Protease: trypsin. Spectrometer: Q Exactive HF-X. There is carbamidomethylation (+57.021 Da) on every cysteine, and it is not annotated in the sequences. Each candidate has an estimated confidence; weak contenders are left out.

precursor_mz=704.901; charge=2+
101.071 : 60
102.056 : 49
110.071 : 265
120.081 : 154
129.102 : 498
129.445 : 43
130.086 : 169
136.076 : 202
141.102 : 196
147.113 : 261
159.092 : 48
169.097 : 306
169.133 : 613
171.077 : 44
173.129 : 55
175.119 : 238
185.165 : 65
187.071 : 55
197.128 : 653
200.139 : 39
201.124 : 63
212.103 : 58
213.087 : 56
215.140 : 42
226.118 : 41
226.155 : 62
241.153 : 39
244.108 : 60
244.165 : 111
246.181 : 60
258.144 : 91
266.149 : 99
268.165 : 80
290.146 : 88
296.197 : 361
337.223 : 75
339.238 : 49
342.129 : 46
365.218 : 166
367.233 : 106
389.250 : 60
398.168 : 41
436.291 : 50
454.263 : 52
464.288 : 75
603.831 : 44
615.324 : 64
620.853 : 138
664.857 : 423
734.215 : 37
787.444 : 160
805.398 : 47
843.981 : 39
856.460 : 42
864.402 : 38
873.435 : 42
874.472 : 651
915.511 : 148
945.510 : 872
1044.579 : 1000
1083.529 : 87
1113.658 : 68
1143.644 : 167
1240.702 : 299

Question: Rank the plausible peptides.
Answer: PAPVVASGNQVTLR
How sure: secure

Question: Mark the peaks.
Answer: {"immonium Q": 101.071, "a(2)": 141.102, "b(2)": 169.097, "int PV-CO": 169.133, "int VT-CO": 173.129, "y(1)": 175.119, "int PV": 197.128, "int VT": 201.124, "int TL": 215.140, "int VAS": 258.144, "b(3)": 266.149, "int APV": 268.165, "int PVV": 296.197, "a(4)": 337.223, "b(4)": 365.218, "int APVV": 367.233, "y(3)": 389.250, "a(5)": 436.291, "int PVVAS": 454.263, "b(5)": 464.288, "y(12)++": 620.853, "y(7)": 787.444, "y(8)-H2O": 856.460, "y(8)": 874.472, "y(9)": 945.510, "y(10)": 1044.579, "y(11)": 1143.644, "y(12)": 1240.702}

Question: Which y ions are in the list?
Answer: y1, y3, y7, y8, y9, y10, y11 and y12.

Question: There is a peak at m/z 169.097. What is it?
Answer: The m/z 169.097 peak is b(2), meaning the first 2 residues (PA), charge 1+.

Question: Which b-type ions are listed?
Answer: b2, b3, b4 and b5.